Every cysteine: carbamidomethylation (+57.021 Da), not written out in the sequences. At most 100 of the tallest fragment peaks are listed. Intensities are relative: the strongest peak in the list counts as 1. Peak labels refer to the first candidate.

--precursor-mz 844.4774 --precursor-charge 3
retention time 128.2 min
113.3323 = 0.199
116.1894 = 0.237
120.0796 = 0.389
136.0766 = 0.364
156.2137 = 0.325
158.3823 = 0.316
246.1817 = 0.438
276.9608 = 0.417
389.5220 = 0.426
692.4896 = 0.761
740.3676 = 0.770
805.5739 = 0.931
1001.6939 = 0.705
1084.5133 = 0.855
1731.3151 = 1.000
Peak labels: 740.37 = y6, 1084.51 = y9, 692.49 = b6, 805.57 = b7, 1001.69 = b9-H2O, 136.08 = imm(Y)
Match: IRPVLLLLTLDSLNTEYELGMK
Chance of being right: 60%

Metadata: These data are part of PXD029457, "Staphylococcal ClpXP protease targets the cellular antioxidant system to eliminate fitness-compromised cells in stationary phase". Species of origin: Staphylococcus aureus. Enzyme used for proteolysis: trypsin. Data acquired on Orbitrap Fusion Lumos.